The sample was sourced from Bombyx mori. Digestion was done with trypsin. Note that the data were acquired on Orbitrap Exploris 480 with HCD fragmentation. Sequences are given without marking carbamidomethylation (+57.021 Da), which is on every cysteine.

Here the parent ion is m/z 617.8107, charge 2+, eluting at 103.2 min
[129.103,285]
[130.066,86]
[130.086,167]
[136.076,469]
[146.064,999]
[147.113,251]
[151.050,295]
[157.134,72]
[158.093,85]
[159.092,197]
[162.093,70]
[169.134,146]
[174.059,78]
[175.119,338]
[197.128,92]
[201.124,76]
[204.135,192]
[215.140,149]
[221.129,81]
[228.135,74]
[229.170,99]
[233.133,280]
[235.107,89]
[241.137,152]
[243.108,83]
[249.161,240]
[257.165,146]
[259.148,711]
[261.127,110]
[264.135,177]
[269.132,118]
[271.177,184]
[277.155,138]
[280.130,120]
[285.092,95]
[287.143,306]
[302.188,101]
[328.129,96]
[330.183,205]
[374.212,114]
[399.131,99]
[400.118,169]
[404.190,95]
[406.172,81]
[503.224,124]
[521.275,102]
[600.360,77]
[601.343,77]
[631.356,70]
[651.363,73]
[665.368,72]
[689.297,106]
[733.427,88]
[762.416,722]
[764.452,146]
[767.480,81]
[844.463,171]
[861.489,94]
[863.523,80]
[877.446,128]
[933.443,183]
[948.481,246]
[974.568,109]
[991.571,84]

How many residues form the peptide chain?
11 residues in total.

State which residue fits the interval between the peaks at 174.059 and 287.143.
The gap equals 113.084 and corresponds to leucine or isoleucine (L/I), which has a residue mass of 113.084.

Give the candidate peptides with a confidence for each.
1) [Acetyl]-MLADPSGNFIK	85%

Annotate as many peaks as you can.
129.103	y1-18
130.086	y1-17
146.064	a1
147.113	y1
174.059	b1
259.148	a2
269.132	b2-18
287.143	b2
330.183	a3
406.172	int SGNF
503.224	int PSGNF
665.368	y6
762.416	y7
877.446	y8
948.481	y9

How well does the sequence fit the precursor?
Against the calculated m/z of 617.8105, the error is +0.4 ppm.

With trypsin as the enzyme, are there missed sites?
Count: 0.

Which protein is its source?
Peroxiredoxin-5 (732921, Q1HQ45), residues 127 to 137.

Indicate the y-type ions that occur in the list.
y1, y6, y7, y8 and y9.